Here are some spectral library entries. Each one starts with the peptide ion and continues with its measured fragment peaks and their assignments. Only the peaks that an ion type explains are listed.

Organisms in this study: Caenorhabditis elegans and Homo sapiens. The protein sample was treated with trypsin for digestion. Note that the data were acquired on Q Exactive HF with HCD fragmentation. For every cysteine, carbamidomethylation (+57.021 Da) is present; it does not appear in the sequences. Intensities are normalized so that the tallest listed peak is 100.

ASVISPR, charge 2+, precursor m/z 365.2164
(60.045,3%) immonium S
(70.066,7%) immonium P
(72.081,86%) immonium V
(86.097,20%) immonium L/I
(112.088,3%) immonium R-NH3
(129.113,2%) immonium R
(131.082,30%) a2
(141.066,6%) b2-H2O
(158.092,2%) y1-NH3
(159.077,29%) b2
(159.113,29%) internal SV-CO
(169.098,2%) internal SV-H2O
(175.119,25%) y1
(185.165,21%) internal VI-CO
(187.108,10%) internal SV
(201.125,3%) internal IS
(213.160,5%) internal VI
(236.648,2%) y4++
(240.135,22%) b3-H2O
(255.145,28%) y2-NH3
(258.145,5%) b3
(272.172,19%) y2
(342.176,11%) y3-NH3
(359.204,60%) y3
(454.277,5%) y4-H2O
(472.288,100%) y4
(571.357,38%) y5
(640.384,2%) y6-H2O
(658.391,9%) y6
Confidence in the match: almost certain, 99%